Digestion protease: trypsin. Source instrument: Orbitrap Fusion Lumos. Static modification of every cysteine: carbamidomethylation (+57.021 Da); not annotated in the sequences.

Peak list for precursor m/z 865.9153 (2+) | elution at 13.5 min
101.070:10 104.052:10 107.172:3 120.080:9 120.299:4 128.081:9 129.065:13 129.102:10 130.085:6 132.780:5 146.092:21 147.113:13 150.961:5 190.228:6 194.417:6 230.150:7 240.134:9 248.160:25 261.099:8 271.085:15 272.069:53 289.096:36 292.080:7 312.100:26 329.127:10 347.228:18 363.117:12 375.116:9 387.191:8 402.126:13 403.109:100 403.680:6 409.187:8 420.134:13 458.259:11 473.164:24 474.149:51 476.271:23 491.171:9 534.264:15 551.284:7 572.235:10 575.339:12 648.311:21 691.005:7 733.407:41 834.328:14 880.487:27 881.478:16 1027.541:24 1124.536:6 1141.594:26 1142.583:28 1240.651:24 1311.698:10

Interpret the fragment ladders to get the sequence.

The precursor is at m/z 865.9153, its charge is 2+, and its neutral mass is 1729.816 Da.

The y ladder begins at 19.018 (water plus a proton) and is read from the C-terminus:
y1 147.113: +128.095 = K
y2 248.160: +101.047 = T
y3 347.228: +99.068 = V
y4 476.271: +129.043 = E
y5 575.339: +99.068 = V
y7 733.407: +158.068 = a gap, perhaps A + S, or G + T
y8 880.487: +147.080 = F
y9 1027.541: +147.054 = F
y10 1141.594: +114.053 = N
y11 1240.651: +99.057 = V
y12 1311.698: +71.047 = A
Going from the last y ion to the whole peptide (MH+): 419.13 = residues left unassigned

Here is the b series, read from the N-terminus and starting from a proton (1.007):
b2 289.096: +288.089 = a gap, perhaps C(+57.02) + Q
b3 420.134: +131.038 = M
b4 491.171: +71.037 = A

What the steps support is <gap 288.089>MAVNFF<gap 158.068>VEVTK; they leave the rest open.

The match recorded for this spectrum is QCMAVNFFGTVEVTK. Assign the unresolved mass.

- QC[+57.0215]: calculated 288.089, observed 288.089
- GT: calculated 158.069, observed 158.068
Peptide mass: 1729.817 Da (calculated).

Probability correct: 99%
Assigned peaks: b3-NH3 403.109 | b2-NH3 272.069 | b4-NH3 474.149 | y7 733.407 | b2 289.096 | y8 880.487 | y10 1141.594 | y2 248.160 | b4-H2O 473.164 | y11 1240.651 | y9 1027.541 | y4 476.271 | y3 347.228 | b2-H2O 271.085 | b7-NH3 834.328 | y1 147.113 | b3 420.134 | b3-H2O 402.126 | internal CMA 363.117 | y5 575.339 | y4-H2O 458.259 | a1 101.070 | b5-H2O 572.235 | y12 1311.698 | Imm-M 104.052 | y1-H2O 129.102 | Imm-F 120.080 | b4 491.171 | internal NFF 409.187 | a2 261.099 | internal CM 292.080 | y2-H2O 230.150 | y1-NH3 130.085